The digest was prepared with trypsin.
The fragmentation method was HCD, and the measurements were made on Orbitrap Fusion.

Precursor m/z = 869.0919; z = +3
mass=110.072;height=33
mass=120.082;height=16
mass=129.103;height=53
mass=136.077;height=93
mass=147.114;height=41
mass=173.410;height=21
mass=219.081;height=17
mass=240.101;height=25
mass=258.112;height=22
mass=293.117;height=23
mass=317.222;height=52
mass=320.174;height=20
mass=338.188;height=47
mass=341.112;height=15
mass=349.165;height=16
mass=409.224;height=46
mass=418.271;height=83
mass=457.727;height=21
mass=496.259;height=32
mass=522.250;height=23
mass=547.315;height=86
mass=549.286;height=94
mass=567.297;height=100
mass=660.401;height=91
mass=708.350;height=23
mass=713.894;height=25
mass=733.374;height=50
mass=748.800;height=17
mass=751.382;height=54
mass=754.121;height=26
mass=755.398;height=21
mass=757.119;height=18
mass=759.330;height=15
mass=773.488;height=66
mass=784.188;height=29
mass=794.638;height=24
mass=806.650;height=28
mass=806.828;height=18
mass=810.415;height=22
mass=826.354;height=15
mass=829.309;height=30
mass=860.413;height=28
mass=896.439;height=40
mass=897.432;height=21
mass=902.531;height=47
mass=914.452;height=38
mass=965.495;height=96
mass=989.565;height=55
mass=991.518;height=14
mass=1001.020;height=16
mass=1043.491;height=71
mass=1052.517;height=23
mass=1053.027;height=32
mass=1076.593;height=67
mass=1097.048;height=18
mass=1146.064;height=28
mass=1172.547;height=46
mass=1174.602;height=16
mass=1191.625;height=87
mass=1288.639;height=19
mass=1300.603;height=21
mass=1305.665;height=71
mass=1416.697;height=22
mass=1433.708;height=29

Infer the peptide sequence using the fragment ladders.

Precursor (3+) at m/z 869.0919: neutral mass 2604.254 Da.

y series, C-terminal residue first, counted from water plus a proton (19.018):
y1 147.114: +128.096 = K
y3 317.222: +170.108 = possibly A + V, or G + L/I (order not shown)
y4 418.271: +101.049 = T
y5 547.315: +129.044 = E
y6 660.401: +113.086 = L/I
y7 773.488: +113.087 = L/I
y8 902.531: +129.043 = E
y9 989.565: +87.034 = S
y10 1076.593: +87.028 = S
y11 1191.625: +115.032 = D
y12 1305.665: +114.040 = N
MH+ exceeds the last y ion by 1299.60, corresponding to a gap (residues unknown)

b series (read from the N-terminus; start 1.007, a proton):
b ion 338.188: +337.181 = a gap (residues unknown)
b ion 409.224: +71.036 = A
b ion 496.259: +87.035 = S
b ion 567.297: +71.038 = A
b ion 751.382: +184.085 = possibly P + S (order not shown)
b ion 914.452: +163.070 = Y
b ion 1043.491: +129.039 = E
b ion 1172.547: +129.056 = E
b ion 1300.603: +128.056 = Q

Together the steps give <337.181>ASA<184.085>YEEQNDSSELLET<170.108>K, with each open stretch written as its mass. L is written for L/I.

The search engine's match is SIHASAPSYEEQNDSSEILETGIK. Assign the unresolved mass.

- SIH: calculated 337.175, observed 337.181
- PS: calculated 184.085, observed 184.085
- GI: calculated 170.106, observed 170.108
Calculated mass 2604.219 Da; observed 2604.254 Da.

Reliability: 99%
Annotated peaks: 110.072: Imm-H | 129.103: y1-18 | 136.077: Imm-Y | 147.114: y1 | 240.101: internal-EQ-18 | 258.112: internal-EQ | 293.117: internal-YE | 317.222: y3 | 320.174: b3-18 | 338.188: b3 | 409.224: b4 | 418.271: y4 | 457.727: b9^2 | 496.259: b5 | 522.250: b10^2 | 547.315: y5 | 549.286: b6-18 | 567.297: b6 | 660.401: y6 | 733.374: b8-18 | 751.382: b8 | 773.488: y7 | 896.439: b9-18 | 902.531: y8 | 914.452: b9 | 989.565: y9 | 1043.491: b10 | 1076.593: y10 | 1172.547: b11 | 1174.602: y11-17 | 1191.625: y11 | 1288.639: y12-17 | 1300.603: b12 | 1305.665: y12 | 1416.697: y13-17